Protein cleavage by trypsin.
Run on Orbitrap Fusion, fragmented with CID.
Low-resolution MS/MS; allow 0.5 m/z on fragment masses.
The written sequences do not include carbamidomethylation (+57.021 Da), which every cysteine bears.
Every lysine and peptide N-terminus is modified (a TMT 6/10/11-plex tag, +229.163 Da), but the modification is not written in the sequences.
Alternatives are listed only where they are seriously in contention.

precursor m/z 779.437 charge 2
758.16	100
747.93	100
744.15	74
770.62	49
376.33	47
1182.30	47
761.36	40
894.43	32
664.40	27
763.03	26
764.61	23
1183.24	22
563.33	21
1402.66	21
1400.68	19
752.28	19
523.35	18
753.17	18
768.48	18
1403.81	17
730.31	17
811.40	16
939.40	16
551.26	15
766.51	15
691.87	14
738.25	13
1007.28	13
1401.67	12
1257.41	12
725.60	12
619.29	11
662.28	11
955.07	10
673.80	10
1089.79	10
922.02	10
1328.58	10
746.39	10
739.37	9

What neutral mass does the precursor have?
Neutral mass: 1556.859 Da; formula: (m/z − 1.00728) × 2.

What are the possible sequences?
ASYLFQQDK, high

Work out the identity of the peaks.
376.33: y1; 523.35: a3; 551.26: b3; 619.29: y3; 664.40: b4; 730.31: y4-NH3; 770.62: p-H2O 2+; 811.40: b5; 894.43: y5; 939.40: b6; 1007.28: y6; 1182.30: b8; 1183.24: b8 isotope; 1257.41: y8

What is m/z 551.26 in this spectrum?
The signal at m/z 551.26 is annotated b3: the first 3 residues (ASY), charge 1+.

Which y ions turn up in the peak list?
y1, y3, y5, y6 and y8.